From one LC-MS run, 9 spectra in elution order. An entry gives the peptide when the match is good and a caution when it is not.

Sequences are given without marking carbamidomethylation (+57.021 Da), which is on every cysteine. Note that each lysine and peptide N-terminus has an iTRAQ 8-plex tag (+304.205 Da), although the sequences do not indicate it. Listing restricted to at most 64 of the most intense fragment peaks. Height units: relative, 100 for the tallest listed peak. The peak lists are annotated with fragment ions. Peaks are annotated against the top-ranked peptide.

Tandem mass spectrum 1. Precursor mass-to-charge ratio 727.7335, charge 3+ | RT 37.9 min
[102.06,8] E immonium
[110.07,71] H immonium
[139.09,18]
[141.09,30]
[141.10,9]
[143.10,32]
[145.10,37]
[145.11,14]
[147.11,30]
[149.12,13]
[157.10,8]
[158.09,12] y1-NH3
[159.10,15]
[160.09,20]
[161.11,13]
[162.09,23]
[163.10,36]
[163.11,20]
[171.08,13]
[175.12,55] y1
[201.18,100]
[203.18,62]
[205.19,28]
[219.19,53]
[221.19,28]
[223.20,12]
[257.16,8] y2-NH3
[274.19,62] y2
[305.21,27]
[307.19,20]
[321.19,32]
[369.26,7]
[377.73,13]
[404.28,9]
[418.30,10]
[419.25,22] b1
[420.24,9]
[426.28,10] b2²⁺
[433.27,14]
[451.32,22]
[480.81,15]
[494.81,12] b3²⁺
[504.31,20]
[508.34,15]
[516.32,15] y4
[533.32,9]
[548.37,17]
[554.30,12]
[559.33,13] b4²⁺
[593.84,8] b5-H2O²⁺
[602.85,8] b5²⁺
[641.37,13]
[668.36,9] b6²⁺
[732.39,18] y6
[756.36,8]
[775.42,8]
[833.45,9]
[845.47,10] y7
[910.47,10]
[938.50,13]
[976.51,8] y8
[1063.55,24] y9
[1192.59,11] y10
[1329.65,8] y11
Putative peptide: NKHESMISELEVR with an M+1 precursor (confident)

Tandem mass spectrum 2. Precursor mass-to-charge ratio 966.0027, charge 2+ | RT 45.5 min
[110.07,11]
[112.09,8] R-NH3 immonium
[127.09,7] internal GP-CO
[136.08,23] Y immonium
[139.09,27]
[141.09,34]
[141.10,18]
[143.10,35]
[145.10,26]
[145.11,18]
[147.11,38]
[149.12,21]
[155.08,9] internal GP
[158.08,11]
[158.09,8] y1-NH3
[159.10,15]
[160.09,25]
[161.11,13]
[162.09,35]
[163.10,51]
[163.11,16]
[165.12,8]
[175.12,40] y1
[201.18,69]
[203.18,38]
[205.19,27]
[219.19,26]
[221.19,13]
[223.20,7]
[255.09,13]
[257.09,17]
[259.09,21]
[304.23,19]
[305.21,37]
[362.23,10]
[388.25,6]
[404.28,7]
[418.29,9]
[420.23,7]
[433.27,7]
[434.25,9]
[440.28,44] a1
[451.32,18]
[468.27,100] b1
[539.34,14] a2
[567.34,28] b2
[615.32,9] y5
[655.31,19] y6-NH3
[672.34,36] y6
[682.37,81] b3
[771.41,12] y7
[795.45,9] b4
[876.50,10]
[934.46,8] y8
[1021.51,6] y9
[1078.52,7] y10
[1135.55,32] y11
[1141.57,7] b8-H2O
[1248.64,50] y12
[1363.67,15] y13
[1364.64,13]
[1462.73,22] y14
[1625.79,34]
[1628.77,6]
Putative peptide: YVDLGGSYVGPTQNR with an M+1 precursor (confident)

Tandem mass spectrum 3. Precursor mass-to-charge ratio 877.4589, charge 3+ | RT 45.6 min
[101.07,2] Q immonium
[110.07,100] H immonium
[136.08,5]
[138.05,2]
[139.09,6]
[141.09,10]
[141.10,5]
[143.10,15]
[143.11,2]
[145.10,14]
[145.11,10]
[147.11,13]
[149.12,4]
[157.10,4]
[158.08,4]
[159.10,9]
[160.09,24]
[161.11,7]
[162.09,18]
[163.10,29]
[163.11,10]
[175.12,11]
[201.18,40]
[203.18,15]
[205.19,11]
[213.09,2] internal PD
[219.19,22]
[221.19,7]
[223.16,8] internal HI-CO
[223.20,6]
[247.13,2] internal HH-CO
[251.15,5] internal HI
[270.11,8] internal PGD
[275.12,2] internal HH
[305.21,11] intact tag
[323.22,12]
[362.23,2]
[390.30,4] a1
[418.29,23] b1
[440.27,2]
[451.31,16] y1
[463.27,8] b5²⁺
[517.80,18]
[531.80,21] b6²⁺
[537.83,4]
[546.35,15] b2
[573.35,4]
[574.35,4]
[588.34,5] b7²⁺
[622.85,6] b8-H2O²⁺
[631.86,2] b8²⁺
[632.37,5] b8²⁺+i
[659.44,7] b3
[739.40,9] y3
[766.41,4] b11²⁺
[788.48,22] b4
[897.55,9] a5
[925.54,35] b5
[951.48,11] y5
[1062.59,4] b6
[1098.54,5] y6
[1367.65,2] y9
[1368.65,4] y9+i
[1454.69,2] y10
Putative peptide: IQLEHHISPGDFPDCQK with an M+1 precursor (confident)

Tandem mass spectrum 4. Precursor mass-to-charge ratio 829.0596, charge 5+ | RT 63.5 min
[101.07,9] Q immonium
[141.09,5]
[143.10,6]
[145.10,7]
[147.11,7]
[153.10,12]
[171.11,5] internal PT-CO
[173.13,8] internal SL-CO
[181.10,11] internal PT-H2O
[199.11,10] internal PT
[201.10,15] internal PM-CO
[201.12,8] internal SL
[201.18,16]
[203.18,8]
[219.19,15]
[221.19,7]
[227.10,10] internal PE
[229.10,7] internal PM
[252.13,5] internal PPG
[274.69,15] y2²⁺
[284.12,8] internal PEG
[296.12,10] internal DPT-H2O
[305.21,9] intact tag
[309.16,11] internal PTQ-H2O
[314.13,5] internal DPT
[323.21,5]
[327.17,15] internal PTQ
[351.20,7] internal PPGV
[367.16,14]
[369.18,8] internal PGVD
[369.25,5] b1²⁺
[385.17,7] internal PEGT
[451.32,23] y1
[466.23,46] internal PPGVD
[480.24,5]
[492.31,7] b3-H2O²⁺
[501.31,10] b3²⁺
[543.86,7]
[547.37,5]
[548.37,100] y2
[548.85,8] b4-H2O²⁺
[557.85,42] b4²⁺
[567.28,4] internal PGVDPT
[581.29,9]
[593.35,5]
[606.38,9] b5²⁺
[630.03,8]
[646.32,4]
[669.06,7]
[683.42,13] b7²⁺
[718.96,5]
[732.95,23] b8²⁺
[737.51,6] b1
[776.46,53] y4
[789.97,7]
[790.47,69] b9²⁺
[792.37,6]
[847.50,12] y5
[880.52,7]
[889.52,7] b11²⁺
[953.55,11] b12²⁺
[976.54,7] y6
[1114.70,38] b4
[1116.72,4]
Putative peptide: KYTLPPGVDPTQVSSSLSPEGTLTVEAPMPK with an M+2 precursor (probable)

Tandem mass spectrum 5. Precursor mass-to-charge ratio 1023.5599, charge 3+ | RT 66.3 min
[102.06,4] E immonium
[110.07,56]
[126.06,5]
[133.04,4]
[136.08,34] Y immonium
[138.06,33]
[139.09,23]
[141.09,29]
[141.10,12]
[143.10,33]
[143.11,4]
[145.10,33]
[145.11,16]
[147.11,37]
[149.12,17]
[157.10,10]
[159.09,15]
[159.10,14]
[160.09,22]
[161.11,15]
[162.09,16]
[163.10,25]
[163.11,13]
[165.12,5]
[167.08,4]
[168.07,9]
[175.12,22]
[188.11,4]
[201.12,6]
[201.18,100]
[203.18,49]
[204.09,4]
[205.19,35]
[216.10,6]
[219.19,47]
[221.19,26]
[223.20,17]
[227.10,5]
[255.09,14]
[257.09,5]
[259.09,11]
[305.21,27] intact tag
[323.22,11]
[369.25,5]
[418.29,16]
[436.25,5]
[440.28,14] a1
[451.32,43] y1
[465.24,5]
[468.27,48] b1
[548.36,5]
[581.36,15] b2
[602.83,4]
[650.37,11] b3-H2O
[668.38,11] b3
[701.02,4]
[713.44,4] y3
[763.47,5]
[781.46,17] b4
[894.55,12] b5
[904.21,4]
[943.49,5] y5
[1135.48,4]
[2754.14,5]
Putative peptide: YISLIYTNYEAGKDDYVK with an M+1 precursor (likely); YISLIYTN(+0.98)YEAGKDDYVK (unlikely)

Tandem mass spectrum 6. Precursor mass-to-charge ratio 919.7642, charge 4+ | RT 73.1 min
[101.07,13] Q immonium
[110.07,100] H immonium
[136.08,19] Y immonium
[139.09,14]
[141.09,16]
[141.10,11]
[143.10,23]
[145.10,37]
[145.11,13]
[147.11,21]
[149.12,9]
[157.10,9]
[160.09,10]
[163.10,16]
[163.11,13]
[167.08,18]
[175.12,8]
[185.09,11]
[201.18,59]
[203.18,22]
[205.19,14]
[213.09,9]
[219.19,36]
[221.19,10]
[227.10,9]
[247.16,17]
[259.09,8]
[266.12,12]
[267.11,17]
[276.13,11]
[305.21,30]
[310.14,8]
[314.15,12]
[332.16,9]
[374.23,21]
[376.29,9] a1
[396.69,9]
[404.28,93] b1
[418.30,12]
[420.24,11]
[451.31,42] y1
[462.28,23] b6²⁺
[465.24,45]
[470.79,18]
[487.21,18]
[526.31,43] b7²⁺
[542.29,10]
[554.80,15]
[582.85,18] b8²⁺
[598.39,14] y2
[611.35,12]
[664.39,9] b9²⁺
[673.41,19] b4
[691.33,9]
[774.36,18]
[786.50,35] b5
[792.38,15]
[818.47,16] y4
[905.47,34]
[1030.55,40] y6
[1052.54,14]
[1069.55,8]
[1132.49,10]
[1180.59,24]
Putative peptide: VPTAIHQLYLDSNKIETIPN(+0.98)GYFK with an M+1 precursor (probable)

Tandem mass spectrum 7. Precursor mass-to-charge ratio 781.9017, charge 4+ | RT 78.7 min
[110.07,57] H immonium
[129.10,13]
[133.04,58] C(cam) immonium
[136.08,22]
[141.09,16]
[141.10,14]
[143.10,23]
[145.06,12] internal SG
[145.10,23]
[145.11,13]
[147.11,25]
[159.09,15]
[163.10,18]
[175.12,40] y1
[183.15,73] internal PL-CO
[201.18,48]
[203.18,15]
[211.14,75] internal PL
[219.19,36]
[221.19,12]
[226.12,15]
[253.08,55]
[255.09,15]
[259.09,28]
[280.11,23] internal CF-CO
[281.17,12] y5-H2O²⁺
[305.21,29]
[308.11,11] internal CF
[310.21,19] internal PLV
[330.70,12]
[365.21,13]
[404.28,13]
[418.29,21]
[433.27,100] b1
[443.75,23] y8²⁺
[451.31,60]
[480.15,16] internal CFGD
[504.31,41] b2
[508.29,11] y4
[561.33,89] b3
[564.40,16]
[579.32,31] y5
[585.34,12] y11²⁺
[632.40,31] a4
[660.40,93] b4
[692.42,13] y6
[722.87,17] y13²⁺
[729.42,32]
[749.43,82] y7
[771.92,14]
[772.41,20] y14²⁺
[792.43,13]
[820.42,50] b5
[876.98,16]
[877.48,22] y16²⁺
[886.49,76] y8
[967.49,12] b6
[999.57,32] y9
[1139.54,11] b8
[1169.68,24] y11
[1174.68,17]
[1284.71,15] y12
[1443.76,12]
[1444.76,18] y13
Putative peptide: QAGVCFGDSGSPLVCN(+0.98)GLIHGIASFVR with an M+1 precursor (likely); QAGVCFGDSGSPLVCNGLIHGIASFVR with an M+2 precursor (unlikely)

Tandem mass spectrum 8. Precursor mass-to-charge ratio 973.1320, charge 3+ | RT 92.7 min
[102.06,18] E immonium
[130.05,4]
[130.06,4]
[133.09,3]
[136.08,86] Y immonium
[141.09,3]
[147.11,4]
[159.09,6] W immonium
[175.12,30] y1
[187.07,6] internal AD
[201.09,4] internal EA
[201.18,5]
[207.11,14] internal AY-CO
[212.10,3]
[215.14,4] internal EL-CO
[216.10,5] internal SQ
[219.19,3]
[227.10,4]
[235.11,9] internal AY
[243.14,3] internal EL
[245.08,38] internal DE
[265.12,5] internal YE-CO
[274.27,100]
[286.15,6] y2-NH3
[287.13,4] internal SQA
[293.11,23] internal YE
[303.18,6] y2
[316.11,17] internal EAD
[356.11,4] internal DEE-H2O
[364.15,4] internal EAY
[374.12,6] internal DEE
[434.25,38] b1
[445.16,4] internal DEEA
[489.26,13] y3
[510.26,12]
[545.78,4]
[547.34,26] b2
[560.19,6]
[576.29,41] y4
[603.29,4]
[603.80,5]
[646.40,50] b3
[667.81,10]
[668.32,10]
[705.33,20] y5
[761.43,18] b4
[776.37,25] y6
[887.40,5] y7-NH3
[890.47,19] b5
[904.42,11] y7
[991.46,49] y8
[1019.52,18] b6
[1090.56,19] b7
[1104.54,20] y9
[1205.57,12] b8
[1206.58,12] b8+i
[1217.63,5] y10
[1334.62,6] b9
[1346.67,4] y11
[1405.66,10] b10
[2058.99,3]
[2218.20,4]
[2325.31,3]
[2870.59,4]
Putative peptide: ELVDEEADEAYELLSQAESWQR with an M+3 precursor (confident)

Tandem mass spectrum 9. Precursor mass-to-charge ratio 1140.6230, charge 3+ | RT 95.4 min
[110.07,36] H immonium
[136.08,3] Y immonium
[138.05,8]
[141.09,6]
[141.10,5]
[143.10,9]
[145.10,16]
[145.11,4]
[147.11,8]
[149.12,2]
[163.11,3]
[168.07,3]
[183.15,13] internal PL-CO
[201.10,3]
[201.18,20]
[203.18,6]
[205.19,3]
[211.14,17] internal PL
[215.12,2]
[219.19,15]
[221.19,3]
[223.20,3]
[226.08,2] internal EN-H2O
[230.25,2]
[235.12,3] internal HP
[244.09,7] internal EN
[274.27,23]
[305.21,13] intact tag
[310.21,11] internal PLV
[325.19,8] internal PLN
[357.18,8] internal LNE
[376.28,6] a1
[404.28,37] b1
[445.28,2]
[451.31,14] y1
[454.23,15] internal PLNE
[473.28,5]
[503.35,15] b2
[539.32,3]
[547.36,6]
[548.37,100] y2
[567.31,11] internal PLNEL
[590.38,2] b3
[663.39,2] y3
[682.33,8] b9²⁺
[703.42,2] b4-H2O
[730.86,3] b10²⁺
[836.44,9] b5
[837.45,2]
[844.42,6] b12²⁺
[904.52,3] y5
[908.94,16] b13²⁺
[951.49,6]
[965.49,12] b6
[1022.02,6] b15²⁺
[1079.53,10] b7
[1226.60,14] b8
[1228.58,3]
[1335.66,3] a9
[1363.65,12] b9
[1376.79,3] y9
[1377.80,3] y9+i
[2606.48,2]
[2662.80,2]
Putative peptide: VVSMDENFHPLNELIPLVYIQDPK with an M+1 precursor (confident)

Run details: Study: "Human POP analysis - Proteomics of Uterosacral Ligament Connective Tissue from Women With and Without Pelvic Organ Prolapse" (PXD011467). The biological material was derived from Homo sapiens. Conditions of this sample: material: uterosacral ligament connective tissue. Peptides were generated by digestion with trypsin. MS/MS acquired on Q Exactive.